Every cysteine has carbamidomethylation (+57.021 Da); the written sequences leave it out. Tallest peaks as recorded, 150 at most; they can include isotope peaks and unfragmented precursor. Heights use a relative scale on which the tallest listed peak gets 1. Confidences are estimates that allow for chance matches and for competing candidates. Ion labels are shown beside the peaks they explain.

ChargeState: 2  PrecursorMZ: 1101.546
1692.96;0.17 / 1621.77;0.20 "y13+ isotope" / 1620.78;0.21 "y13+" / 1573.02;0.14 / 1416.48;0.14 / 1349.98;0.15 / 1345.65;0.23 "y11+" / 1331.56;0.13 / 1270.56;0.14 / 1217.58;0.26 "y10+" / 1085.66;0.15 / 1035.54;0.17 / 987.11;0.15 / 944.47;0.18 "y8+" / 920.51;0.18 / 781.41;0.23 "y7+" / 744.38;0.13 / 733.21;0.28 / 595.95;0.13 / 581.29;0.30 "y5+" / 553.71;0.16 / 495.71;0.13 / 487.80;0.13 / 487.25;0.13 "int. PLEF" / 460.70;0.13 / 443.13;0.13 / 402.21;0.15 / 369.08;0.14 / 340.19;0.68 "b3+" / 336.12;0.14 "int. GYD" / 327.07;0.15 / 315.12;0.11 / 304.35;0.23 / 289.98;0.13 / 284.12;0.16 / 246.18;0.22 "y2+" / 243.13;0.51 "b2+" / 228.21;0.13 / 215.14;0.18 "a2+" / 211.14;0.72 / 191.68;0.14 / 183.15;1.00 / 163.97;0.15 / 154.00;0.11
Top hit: LEPLEFQQCLYSLGYDVK, probability 99%
Molecular formula: C101H152N22O31S; Theoretical neutral mass: 2201.0715 Da; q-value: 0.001; Precursor neutral mass: 2201.077 Da

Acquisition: Cleaved with trypsin. Tandem mass spectra were obtained on Q Exactive.